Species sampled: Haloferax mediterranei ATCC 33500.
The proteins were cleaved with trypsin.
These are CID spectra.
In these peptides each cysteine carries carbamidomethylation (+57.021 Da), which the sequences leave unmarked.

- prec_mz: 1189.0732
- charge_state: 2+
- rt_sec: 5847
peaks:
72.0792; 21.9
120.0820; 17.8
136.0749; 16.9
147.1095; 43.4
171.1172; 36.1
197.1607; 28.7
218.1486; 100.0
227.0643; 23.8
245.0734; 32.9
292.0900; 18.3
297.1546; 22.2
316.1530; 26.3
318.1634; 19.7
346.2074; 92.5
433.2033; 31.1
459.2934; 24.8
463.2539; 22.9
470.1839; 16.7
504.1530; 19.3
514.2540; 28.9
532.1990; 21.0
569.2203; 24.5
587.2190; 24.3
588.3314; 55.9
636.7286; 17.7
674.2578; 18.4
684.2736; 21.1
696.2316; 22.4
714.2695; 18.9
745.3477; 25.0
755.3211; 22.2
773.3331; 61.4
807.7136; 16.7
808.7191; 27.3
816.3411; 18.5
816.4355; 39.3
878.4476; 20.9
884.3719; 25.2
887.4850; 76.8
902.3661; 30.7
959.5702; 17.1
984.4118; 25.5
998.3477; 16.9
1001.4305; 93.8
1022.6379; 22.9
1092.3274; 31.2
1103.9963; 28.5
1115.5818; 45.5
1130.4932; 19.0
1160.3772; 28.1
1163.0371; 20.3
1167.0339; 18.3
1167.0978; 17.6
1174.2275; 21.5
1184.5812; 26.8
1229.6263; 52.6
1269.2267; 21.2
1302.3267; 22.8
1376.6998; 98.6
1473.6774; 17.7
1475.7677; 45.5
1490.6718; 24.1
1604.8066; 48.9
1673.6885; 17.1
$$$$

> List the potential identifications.
GIEDGDSVEVFNDLAEVELQAK (prob. 99%)

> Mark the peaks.
218.1486 y2, 1376.6998 y12, 1001.4305 b10, 346.2074 y3, 887.4850 y8, 773.3331 b8, 588.3314 y5, 1229.6263 y11, 1604.8066 y14, 1115.5818 y10, 1475.7677 y13, 147.1095 y1, 816.4355 y7, 245.0734 int(ED), 902.3661 b9, 1103.9963 y20 2+, 884.3719 b9-H2O, 459.2934 y4, 569.2203 b6-H2O, 587.2190 b6, 1490.6718 b14, 227.0643 int(ED-H2O), 755.3211 b8-H2O, 72.0792 immonium V, 1130.4932 b11-H2O, 674.2578 b7, 120.0820 immonium F, 1673.6885 b16-NH3

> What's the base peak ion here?
At m/z 218.1486 the ion is y2, which denotes the last 2 residues (AK), charge 1+.

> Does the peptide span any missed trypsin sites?
No missed cleavages.

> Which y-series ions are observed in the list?
y1, y2, y3, y4, y5, y7, y8, y10, y11, y12, y13, y14 and y20.